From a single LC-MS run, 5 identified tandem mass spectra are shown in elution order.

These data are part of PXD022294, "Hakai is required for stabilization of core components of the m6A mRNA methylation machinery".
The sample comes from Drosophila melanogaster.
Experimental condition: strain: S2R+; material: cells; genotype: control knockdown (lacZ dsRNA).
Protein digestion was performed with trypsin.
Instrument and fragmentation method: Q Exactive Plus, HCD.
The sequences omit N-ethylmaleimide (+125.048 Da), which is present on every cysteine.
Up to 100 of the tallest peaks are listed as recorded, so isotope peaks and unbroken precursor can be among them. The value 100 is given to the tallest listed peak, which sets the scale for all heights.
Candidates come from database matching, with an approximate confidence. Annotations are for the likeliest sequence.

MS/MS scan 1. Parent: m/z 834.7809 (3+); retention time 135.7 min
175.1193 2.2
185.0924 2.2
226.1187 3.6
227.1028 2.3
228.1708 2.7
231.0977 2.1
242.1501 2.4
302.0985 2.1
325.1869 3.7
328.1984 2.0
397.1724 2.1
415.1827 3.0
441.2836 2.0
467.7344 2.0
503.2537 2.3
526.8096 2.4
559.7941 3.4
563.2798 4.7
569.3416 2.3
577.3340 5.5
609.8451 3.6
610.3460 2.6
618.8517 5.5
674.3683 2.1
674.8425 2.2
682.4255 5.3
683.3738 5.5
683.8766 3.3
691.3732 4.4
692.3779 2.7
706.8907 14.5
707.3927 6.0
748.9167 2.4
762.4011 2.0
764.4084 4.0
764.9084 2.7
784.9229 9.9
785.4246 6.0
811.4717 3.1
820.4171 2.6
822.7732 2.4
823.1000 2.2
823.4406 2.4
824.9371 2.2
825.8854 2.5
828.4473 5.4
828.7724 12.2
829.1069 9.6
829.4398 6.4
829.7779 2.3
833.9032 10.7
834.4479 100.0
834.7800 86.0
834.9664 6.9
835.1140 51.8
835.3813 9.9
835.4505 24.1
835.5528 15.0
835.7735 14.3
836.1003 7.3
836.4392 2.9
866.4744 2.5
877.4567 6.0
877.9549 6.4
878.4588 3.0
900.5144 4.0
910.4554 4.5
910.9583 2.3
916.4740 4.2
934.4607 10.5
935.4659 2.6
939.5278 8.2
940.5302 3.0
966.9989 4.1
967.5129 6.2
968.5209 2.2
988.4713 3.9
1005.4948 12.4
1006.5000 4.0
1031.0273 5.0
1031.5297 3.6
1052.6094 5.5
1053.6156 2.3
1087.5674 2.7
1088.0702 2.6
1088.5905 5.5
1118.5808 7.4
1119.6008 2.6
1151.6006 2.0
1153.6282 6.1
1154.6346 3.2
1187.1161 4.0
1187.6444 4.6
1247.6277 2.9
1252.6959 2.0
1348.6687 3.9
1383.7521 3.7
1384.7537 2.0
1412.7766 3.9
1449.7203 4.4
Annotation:
int. TE 231.0977
int. QL 242.1501
b3 328.1984
b4 441.2836
y8++ 467.7344
y9++ 503.2537
b9++ 526.8096
y10++ 559.7941
y5 563.2798
b5 569.3416
b10++ 577.3340
b11-H2O++ 618.8517
y12++ 674.8425
b6 682.4255
b12-H2O++ 683.3738
b12-H2O++ isotope 683.8766
y6 691.3732
y6 isotope 692.3779
b13++ 748.9167
b7 811.4717
y7 820.4171
prec-H2O+++ 828.4473
prec-NH3+++ 828.7724
prec-NH3+++ isotope 829.1069
prec-NH3+++ 2nd isotope 829.4398
prec-NH3+++ 3rd isotope 829.7779
prec+++ 834.4479
prec+++ isotope 834.7800
prec+++ 2nd isotope 835.1140
prec+++ 3rd isotope 835.4505
y16++ 910.4554
y16++ isotope 910.9583
y8 934.4607
y8 isotope 935.4659
b8 939.5278
b8 isotope 940.5302
y17++ 966.9989
y9-NH3 988.4713
y9 1005.4948
y9 isotope 1006.5000
y18++ 1031.0273
y18++ isotope 1031.5297
b9 1052.6094
b9 isotope 1053.6156
y19++ 1087.5674
y19++ isotope 1088.0702
y10 1118.5808
y20++ 1151.6006
y21++ 1187.1161
y11 1247.6277
y12 1348.6687
b12 1383.7521
b12 isotope 1384.7537
y13 1449.7203
Sequence: KAQLQIEQLTTELANEKSNSQK via the M+1 peak (99%)
Formula: C105H181N31O39 | Neutral mass: 2501.321 Da (M+1 peak)

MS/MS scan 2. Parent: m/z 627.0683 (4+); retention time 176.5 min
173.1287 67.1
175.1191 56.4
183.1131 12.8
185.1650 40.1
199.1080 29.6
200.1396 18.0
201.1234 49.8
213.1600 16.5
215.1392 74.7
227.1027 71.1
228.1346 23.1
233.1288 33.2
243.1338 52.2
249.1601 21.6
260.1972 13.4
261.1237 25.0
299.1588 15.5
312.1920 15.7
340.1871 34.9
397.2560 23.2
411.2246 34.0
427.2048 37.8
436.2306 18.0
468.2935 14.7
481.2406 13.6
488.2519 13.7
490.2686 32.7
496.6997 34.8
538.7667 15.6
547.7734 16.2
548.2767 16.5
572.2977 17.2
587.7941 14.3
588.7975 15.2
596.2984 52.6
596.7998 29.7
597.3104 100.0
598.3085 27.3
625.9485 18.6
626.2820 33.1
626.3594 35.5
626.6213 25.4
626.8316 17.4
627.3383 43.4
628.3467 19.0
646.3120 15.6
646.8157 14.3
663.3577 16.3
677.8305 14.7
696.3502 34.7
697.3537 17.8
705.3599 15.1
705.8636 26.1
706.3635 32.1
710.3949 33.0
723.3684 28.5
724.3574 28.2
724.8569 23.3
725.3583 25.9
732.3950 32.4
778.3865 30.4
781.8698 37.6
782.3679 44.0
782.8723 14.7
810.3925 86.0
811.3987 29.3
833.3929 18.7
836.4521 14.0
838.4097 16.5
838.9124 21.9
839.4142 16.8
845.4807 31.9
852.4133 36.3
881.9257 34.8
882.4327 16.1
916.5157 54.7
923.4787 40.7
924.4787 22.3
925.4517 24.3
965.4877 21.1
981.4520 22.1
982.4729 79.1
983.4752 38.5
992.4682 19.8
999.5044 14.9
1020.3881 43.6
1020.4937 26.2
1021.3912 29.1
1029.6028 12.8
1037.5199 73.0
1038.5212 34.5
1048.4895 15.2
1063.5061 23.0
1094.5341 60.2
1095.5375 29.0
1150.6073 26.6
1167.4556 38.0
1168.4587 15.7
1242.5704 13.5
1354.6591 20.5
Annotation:
a2 215.1392
b2 243.1338
y2 260.1972
y3 397.2560
y4 468.2935
int. EIHT 481.2406
int. PYLN 488.2519
b9-H2O++ 538.7667
b9++ 547.7734
b9++ isotope 548.2767
b10++ 596.2984
b10++ isotope 596.7998
b11++ 677.8305
y5 696.3502
y5 isotope 697.3537
b6-H2O 705.3599
y11++ 705.8636
y11++ isotope 706.3635
b6 723.3684
y6 810.3925
y6 isotope 811.3987
b7 836.4521
y7 923.4787
y7 isotope 924.4787
b8 965.4877
y8-NH3 1020.4937
y8 1037.5199
y8 isotope 1038.5212
b9 1094.5341
b9 isotope 1095.5375
y9 1150.6073
b11 1354.6591
Sequence: LEEIHTLEEPYLNLNCAHLK via the M+1 peak (99%)
Formula: C112H174N28O35S | Protein: DNA replication licensing factor MCM4 (dpa, Q26454) | Neutral mass: 2504.244 Da (M+1 peak)

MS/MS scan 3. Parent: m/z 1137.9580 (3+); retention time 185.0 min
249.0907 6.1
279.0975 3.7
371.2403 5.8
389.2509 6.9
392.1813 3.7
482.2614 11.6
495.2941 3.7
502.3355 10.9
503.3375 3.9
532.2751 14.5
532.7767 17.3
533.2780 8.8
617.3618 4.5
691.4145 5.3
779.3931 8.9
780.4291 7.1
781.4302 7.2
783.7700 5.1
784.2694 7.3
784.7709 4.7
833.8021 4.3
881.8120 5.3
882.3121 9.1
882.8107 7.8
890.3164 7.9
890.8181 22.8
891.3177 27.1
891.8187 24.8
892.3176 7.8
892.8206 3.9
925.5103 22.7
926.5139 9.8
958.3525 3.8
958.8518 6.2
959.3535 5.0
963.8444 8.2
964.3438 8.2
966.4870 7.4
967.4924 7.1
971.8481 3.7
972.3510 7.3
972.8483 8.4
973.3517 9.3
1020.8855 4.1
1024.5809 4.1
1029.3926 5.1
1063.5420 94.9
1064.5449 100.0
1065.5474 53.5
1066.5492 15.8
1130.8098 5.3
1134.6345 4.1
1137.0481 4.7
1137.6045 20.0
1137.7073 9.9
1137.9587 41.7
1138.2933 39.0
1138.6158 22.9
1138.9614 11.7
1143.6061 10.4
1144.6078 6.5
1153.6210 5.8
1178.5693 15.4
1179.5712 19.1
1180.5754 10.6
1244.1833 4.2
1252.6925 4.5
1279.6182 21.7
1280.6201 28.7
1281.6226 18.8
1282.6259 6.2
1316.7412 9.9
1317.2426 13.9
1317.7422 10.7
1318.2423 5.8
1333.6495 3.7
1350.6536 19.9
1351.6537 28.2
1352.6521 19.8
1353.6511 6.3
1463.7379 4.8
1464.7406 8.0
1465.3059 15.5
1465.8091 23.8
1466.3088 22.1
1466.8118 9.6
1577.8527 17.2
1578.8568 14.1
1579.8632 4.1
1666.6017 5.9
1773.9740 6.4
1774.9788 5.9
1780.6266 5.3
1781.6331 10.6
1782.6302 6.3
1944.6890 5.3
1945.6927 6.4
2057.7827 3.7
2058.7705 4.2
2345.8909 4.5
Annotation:
b5 482.2614
b8 779.3931
y14-H2O++ 780.4291
y8 925.5103
y8 isotope 926.5139
y9 1024.5809
y21++ 1134.6345
b12 1143.6061
b12 isotope 1144.6078
y10 1153.6210
y11 1252.6925
y25++ 1316.7412
y25++ isotope 1317.2426
y25++ 2nd isotope 1317.7422
y25++ 3rd isotope 1318.2423
y28++ 1465.3059
y28++ isotope 1465.8091
y28++ 2nd isotope 1466.3088
y28++ 3rd isotope 1466.8118
y14 1577.8527
y14 isotope 1578.8568
y14 2nd isotope 1579.8632
y16 1773.9740
y16 isotope 1774.9788
Sequence: TPSPVPAEPAPVPKPATPVPEVVEVPEINPTVR via the M+1 peak (90%)
Formula: C156H252N38O47 | Protein: Protein tudor (tud, P25823) | Neutral mass: 3410.852 Da (M+1 peak)

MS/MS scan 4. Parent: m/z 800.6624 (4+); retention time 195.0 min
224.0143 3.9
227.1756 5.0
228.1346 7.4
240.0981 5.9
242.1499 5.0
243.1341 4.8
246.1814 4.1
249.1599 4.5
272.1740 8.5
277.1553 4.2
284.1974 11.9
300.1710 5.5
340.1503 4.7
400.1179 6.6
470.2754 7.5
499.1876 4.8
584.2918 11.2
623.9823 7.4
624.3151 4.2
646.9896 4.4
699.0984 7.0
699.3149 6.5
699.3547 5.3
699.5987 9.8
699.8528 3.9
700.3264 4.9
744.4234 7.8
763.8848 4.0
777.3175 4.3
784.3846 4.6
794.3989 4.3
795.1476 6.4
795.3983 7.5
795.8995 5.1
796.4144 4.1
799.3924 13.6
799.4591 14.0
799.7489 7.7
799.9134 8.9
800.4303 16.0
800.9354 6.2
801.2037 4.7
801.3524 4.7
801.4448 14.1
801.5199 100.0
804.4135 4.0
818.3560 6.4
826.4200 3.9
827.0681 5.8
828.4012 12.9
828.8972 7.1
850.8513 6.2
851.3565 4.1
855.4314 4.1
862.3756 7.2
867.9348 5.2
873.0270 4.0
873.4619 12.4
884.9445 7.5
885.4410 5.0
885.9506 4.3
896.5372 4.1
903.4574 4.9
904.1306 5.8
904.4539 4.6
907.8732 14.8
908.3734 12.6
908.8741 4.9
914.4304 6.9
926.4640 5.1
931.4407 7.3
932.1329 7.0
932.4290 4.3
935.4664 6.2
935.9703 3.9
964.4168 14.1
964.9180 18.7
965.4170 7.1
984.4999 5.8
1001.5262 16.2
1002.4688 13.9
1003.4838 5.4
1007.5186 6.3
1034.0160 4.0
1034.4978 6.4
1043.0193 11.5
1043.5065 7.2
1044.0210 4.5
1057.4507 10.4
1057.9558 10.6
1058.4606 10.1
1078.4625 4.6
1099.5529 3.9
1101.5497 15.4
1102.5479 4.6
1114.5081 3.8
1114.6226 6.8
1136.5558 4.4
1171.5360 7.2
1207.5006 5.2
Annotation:
y2 246.1814
y5-NH3++ 300.1710
b16+++ 623.9823
b16+++ isotope 624.3151
y6 744.4234
b13++ 763.8848
b14++ 828.4012
b14++ isotope 828.8972
y7 873.4619
b15++ 884.9445
b15++ isotope 885.4410
b15++ 2nd isotope 885.9506
b8 914.4304
b16-H2O++ 926.4640
b16++ 935.4664
b16++ isotope 935.9703
y8-NH3 984.4999
y8 1001.5262
b18-H2O++ 1034.0160
b18-NH3++ 1034.4978
b18++ 1043.0193
b19++ 1099.5529
y9 1114.6226
b10 1171.5360
Sequence: RTQDNADLEQKVQELTSQLQEQQELVK via the M+1 peak (99%)
Formula: C133H224N40O51 | Protein: Protein lava lamp (lva, Q8MSS1) | Neutral mass: 3198.620 Da (M+1 peak)

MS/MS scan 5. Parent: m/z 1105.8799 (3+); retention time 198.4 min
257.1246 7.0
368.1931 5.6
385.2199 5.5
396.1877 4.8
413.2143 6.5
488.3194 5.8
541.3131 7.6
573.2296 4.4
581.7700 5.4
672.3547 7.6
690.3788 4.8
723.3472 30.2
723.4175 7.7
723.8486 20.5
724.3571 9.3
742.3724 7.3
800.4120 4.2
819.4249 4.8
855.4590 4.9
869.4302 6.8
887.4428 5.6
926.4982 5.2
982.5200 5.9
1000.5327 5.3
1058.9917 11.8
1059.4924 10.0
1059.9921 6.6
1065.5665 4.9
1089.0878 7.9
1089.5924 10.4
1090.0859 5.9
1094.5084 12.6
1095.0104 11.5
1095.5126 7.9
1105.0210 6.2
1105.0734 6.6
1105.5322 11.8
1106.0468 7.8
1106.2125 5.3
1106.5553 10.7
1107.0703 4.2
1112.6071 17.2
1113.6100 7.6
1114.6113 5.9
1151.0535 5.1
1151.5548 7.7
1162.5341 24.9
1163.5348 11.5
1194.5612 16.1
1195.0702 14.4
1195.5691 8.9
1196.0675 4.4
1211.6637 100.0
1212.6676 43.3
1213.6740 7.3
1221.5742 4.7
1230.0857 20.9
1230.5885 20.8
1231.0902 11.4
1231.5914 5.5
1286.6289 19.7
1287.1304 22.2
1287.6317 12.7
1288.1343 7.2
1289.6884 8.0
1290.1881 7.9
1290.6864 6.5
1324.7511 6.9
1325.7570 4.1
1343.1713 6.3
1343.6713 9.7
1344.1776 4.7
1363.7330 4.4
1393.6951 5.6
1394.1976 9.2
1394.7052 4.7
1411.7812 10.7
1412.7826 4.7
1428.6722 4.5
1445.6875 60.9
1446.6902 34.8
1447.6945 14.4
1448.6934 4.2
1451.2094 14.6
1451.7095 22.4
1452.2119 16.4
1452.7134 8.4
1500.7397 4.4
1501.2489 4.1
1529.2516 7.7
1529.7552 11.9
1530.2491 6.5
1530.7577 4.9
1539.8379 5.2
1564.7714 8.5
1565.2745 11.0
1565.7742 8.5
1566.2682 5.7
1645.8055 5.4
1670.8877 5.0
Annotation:
b3 257.1246
a5 385.2199
b5-NH3 396.1877
b5 413.2143
y4 488.3194
y11++ 581.7700
y6 690.3788
y14++ 723.3472
y14++ isotope 723.8486
y14++ 2nd isotope 724.3571
b8 742.3724
y7 819.4249
b9 855.4590
b10 926.4982
y21++ 1058.9917
y21++ isotope 1059.4924
y21++ 2nd isotope 1059.9921
y22++ 1094.5084
y22++ isotope 1095.0104
y22++ 2nd isotope 1095.5126
y23++ 1151.0535
y23++ isotope 1151.5548
y11 1162.5341
y11 isotope 1163.5348
y24++ 1194.5612
y24++ isotope 1195.0702
y24++ 2nd isotope 1195.5691
y24++ 3rd isotope 1196.0675
y25-NH3++ 1221.5742
y25++ 1230.0857
y25++ isotope 1230.5885
y25++ 2nd isotope 1231.0902
y25++ 3rd isotope 1231.5914
y26++ 1286.6289
y26++ isotope 1287.1304
y26++ 2nd isotope 1287.6317
y26++ 3rd isotope 1288.1343
y27++ 1343.1713
y27++ isotope 1343.6713
y27++ 2nd isotope 1344.1776
y28++ 1393.6951
y28++ isotope 1394.1976
y28++ 2nd isotope 1394.7052
y14-NH3 1428.6722
y14 1445.6875
y14 isotope 1446.6902
y14 2nd isotope 1447.6945
y14 3rd isotope 1448.6934
y29++ 1451.2094
y29++ isotope 1451.7095
y29++ 2nd isotope 1452.2119
y29++ 3rd isotope 1452.7134
y30++ 1500.7397
y30++ isotope 1501.2489
y31++ 1529.2516
y31++ isotope 1529.7552
y31++ 2nd isotope 1530.2491
y31++ 3rd isotope 1530.7577
y32++ 1564.7714
y32++ isotope 1565.2745
y32++ 2nd isotope 1565.7742
y32++ 3rd isotope 1566.2682
y16 1645.8055
Sequence: GQAGVDTLLASLAGDNANSLPSVGGNDESDNVKK via the M+2 peak (99%)
Formula: C136H225N41O55 | Protein: Pre-mRNA-processing factor 39 (Prp39, Q7KRW8) | Neutral mass: 3314.618 Da (M+2 peak)